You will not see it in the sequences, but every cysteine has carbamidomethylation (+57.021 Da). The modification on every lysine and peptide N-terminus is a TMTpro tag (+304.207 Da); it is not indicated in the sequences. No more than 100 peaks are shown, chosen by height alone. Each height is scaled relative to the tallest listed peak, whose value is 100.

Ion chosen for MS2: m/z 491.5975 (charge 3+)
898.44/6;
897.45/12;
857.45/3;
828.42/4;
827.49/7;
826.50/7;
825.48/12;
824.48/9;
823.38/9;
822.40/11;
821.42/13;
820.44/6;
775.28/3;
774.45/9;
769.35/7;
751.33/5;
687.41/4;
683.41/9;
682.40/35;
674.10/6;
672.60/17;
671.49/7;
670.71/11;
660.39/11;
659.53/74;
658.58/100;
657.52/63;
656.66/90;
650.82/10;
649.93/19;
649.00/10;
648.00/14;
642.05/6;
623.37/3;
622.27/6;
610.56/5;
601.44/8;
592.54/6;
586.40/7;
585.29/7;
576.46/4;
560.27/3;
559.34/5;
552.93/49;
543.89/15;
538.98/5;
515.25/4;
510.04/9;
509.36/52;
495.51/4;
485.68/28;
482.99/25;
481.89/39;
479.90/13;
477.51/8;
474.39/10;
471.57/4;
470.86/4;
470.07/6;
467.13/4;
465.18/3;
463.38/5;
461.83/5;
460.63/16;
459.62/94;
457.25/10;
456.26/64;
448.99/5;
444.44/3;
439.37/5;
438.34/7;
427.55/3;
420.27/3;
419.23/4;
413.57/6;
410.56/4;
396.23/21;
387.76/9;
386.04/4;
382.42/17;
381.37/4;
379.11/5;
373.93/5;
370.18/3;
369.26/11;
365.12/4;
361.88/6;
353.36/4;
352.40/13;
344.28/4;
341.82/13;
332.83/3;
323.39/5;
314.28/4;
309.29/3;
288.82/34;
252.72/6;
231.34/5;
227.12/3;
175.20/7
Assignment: RDQSPESPPR (0.99)
Molecular formula: C55[13C]7H102N18[15N]2O21; Calculated monoisotopic mass: 1471.7704 Da; Bond coverage: 7 of 9; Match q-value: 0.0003; Protein: Neuroendocrine secretory protein 55 (Gnas, Q792G6); Protein positions: 238-247; Species: Rattus norvegicus; Observed mass: 1471.771 Da
Explained peaks: 175.20 [y(1)]; 288.82 [b(2)²⁺]; 341.82 [y(6)²⁺]; 369.26 [y(3)]; 370.18 [y(3) 13C]; 396.23 [b(4)²⁺]; 456.26 [y(4)]; 457.25 [y(4) 13C]; 485.68 [precursor-H2O³⁺]; 509.36 [b(6)²⁺]; 543.89 [b(7)-H2O²⁺]; 552.93 [b(7)²⁺]; 576.46 [b(2)]; 585.29 [y(5)]; 649.93 [b(9)²⁺]; 682.40 [y(6)]; 683.41 [y(6) 13C]; 769.35 [y(7)]; 774.45 [b(4)-NH3]; 775.28 [b(4)-NH3 13C]; 897.45 [y(8)]; 898.44 [y(8) 13C]

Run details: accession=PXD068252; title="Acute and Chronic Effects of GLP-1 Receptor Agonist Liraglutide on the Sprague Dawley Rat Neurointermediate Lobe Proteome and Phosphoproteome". The sample under study is from Rattus norvegicus. Recorded for this sample: material: neurointermediate lobe of pituitary; strain: Sprague Dawley; fraction: 12. The peptides result from digestion with trypsin. Precursors were fragmented using CID; instrument: Orbitrap Fusion Lumos. MS2 resolution: low (0.5 m/z tolerance).